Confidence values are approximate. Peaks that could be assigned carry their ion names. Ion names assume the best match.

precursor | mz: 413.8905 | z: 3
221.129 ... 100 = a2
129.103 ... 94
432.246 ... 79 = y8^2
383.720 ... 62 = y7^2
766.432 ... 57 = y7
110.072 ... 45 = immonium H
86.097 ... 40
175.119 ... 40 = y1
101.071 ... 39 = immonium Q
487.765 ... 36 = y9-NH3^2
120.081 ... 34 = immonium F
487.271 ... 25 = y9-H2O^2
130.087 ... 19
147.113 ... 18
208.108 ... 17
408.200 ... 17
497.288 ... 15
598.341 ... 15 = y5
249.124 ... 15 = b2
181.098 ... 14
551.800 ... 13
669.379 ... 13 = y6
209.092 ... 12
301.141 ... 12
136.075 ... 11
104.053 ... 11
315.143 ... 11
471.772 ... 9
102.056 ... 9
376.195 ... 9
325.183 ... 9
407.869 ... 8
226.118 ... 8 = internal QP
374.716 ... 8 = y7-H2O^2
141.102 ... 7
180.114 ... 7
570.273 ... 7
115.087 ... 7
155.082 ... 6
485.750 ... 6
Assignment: TFQPPATGHKR
Estimated confidence: 99%
Lower-ranked matches: n/a
PTMs: none; Formula: C55H86N18O15; Calculated monoisotopic mass: 1238.6520 Da; Error: -1.9 ppm; Matched intensity: 60%; Cleavages seen: 6 of 10; Source protein: Gasdermin-D (GSDMD, P57764); Position in protein: 239-249; Protein's organism: Homo sapiens; Stretches of unproven order: T1-F2, T7-K10

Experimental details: Species in the dataset: Homo sapiens and Mus musculus. The digest was prepared with trypsin. Mass spectrometer: Q Exactive.